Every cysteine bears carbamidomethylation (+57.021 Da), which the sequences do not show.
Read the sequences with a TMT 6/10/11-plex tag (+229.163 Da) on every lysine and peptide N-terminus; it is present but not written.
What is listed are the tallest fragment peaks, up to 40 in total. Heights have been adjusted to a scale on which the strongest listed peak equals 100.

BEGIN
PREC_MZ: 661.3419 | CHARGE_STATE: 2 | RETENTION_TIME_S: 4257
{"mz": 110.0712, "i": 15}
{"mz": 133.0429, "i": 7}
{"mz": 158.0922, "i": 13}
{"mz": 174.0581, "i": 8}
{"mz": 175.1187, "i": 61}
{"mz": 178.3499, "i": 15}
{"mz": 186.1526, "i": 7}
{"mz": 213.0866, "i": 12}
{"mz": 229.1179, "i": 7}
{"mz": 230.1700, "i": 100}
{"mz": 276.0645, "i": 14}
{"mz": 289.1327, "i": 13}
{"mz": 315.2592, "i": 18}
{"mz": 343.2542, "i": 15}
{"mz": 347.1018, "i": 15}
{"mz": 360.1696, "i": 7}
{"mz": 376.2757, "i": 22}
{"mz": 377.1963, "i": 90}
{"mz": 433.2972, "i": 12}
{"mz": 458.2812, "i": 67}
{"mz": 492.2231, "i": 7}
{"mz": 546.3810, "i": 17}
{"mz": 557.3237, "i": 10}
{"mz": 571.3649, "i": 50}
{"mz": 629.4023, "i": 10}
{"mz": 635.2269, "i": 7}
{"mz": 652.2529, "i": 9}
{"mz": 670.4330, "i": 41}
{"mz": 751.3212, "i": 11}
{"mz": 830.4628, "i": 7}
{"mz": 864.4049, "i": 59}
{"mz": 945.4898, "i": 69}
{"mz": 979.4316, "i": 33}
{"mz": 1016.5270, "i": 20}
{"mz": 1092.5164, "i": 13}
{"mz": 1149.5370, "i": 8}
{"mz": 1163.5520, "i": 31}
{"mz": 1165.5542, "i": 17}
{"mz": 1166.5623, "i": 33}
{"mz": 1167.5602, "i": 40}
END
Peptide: IDLVCDAMR 99%
Elemental formula: C52[13C]4H97N14[15N]O17S2 | Calculated mass: 1320.6733 Da | Bonds covered: 8 of 8 | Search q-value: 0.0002 | From protein: Elongator complex protein 1 (ELP1, O95163) | Neutral mass: 1320.669 Da | Residues whose order the peaks leave open: none
Peak annotations: 133.0429 (imm. C(cam)), 158.0922 (y1-17), 175.1187 (y1), 229.1179 (int(DL)), 230.1700 (cleaved tag), 276.0645 (int(CD)), 289.1327 (y2-17), 315.2592 (a1), 343.2542 (b1), 347.1018 (int(CDA)), 360.1696 (y3-17), 377.1963 (y3), 458.2812 (b2), 492.2231 (y4), 571.3649 (b3), 635.2269 (y5-17), 652.2529 (y5), 670.4330 (b4), 751.3212 (y6), 830.4628 (b5), 864.4049 (y7), 945.4898 (b6), 979.4316 (y8), 1016.5270 (b7)

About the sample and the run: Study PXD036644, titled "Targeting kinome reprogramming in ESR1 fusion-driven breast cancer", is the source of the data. Species listed for the study: Homo sapiens and Mus musculus. Experimental condition: material: patient-derived xenograft tumor; clinical group: ER-positive breast cancer; fraction: 04. The proteins were cleaved with trypsin. MS/MS on LTQ Orbitrap, fragmentation by HCD.